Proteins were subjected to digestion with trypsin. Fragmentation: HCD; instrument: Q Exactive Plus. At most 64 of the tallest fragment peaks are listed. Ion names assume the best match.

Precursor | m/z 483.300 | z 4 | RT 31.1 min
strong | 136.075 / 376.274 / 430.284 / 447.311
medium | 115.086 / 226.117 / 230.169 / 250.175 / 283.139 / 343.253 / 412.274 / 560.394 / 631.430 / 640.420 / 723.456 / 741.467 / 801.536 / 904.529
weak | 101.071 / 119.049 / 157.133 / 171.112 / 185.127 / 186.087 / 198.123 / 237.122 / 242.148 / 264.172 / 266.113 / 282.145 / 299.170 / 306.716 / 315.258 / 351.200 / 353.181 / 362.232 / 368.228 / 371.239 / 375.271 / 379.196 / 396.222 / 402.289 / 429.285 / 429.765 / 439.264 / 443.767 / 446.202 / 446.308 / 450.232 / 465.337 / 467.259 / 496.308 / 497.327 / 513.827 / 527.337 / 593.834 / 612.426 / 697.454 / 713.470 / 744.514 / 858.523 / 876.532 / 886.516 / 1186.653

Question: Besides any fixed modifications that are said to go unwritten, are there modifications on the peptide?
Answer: Yes; a TMT 6/10/11-plex tag on the N-terminus and a TMT 6/10/11-plex tag on K14.

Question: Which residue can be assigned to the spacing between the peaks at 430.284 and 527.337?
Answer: The spacing comes out at 97.053. That corresponds to proline (P), residue mass 97.053.

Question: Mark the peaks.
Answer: 376.274 -> y1 +K(tmt); 447.311 -> y2 +A; 560.394 -> y3 +L; 631.430 -> y4 +A; 744.514 -> y5 +L; 801.536 -> y6 +G; 513.827 -> y8^2 +PQ; 343.253 -> b1 +(tmt)-L; 430.284 -> b2 +S; 527.337 -> b3 +P; 640.420 -> b4 +I; 741.467 -> b5 +T; 904.529 -> b6 +Y; 1186.653 -> b9 +PQG; 412.274 -> b2-18; 723.456 -> b5-18; 886.516 -> b6-18; 315.258 -> a1; 402.289 -> a2; 612.426 -> a4; 713.470 -> a5; 876.532 -> a6; 157.133 -> internal LA-28; 171.112 -> internal GL; 185.127 -> internal LA; 186.087 -> internal QG; 198.123 -> internal PQ-28; 226.117 -> internal PQ; 242.148 -> internal GLA; 283.139 -> internal PQG; 299.170 -> internal QGL; 396.222 -> internal PQGL; 446.202 -> internal YPQG; 467.259 -> internal PQGLA; 101.071 -> immonium Q; 136.075 -> immonium Y; 230.169 -> tag ion

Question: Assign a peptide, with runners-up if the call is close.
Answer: (tmt)-LSPITYPQGLALAK(tmt)
Probability: 99%

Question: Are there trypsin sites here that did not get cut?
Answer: None present.

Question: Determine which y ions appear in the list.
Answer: y1, y2, y3, y4, y5, y6 and y8.

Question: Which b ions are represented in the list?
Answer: b1, b2, b3, b4, b5, b6 and b9.